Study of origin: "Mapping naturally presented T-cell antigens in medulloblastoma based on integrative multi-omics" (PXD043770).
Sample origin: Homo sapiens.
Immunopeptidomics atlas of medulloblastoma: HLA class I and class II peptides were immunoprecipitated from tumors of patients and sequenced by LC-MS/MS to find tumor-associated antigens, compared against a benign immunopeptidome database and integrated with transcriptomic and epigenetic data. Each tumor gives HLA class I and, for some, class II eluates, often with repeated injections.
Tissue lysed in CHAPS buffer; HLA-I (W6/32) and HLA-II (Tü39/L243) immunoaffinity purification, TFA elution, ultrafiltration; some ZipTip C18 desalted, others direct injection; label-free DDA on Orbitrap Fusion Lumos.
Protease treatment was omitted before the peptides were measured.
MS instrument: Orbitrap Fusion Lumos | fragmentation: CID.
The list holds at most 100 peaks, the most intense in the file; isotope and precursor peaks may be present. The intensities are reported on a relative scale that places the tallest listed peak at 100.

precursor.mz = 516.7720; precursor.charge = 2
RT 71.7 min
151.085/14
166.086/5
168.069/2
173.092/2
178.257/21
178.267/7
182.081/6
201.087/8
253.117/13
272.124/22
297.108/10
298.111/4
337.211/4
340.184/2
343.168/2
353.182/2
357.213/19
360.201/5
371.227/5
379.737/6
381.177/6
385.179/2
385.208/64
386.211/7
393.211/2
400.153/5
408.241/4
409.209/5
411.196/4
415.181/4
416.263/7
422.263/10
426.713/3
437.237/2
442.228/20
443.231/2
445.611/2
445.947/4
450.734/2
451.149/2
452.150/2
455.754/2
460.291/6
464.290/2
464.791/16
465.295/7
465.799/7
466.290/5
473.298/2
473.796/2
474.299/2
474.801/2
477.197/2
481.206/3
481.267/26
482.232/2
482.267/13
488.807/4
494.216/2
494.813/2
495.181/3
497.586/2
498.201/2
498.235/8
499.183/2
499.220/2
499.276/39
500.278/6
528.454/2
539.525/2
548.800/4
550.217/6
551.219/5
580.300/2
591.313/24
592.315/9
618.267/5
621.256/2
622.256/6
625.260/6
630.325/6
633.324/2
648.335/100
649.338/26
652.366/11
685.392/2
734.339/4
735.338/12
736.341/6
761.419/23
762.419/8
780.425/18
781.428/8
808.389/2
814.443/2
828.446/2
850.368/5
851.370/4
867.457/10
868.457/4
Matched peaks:
166.086,y1
173.092,a2
201.087,b2
253.117,y2
272.124,b3
357.213,a4
381.177,y3
385.208,b4
386.211,b4 M+1
442.228,b5
443.231,b5 M+1
591.313,y5
592.315,y5 M+1
630.325,y6-H2O
648.335,y6
649.338,y6 M+1
652.366,b7
761.419,y7
762.419,y7 M+1
780.425,b8
781.428,b8 M+1
814.443,y8-H2O
867.457,b9
868.457,b9 M+1
Likeliest peptide: AEALGPLQSF, very high
PTMs: none
Mass error: +0.7 ppm
Matched intensity: 51%
Backbone bonds with an ion: 7 of 9
Residues the ladder does not order: A1-E2, P6-L7